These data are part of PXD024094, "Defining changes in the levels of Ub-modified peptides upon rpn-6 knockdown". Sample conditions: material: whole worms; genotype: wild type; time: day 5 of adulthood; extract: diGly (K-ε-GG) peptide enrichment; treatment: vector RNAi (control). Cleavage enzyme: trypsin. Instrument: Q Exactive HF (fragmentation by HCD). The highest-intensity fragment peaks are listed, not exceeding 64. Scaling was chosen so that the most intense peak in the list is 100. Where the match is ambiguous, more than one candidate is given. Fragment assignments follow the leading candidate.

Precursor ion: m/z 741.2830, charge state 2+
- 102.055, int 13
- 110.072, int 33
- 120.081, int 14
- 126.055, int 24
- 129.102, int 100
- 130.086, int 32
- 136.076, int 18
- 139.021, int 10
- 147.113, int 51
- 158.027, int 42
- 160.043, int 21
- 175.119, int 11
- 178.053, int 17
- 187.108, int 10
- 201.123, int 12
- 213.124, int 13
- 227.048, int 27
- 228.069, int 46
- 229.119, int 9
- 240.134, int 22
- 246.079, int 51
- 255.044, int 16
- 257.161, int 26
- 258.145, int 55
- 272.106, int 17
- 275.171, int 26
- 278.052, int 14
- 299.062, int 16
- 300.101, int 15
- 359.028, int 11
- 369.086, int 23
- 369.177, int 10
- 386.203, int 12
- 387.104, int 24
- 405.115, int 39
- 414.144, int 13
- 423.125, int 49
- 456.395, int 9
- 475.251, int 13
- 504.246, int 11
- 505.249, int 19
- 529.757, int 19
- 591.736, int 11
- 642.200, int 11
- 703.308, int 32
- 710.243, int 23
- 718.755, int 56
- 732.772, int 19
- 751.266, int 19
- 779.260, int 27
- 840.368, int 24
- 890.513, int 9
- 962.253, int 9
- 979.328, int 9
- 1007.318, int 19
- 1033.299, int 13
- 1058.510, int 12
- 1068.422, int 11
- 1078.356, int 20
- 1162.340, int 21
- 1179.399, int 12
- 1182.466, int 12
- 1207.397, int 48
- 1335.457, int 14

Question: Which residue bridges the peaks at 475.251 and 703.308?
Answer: For a gap of 228.057, the match is cysteine (C) with N-ethylmaleimide, with residue mass 228.057.

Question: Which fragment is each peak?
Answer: 102.055 (immonium E), 110.072 (immonium H), 129.102 (y1-H2O), 130.086 (y1-NH3), 147.113 (y1), 257.161 (y2-H2O), 258.145 (y2-NH3), 272.106 (a2), 275.171 (y2), 300.101 (b2), 386.203 (y3-H2O), 414.144 (b3), 475.251 (y4), 591.736 (y8^2), 642.200 (b4), 703.308 (y5), 732.772 (precursor-NH3^2), 751.266 (a5), 779.260 (b5), 840.368 (y6), 979.328 (a6), 1007.318 (b6), 1068.422 (y7), 1078.356 (b7), 1179.399 (a8), 1182.466 (y8), 1207.397 (b8), 1335.457 (b9)

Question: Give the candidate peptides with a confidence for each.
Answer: C(nem)ANC(nem)HC(nem)AEQK (prob. 0.99)

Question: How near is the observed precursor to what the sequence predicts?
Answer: Theoretical m/z = 741.2840, thus error = -1.3 ppm.

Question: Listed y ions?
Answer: y1, y2, y4, y5, y6, y7 and y8.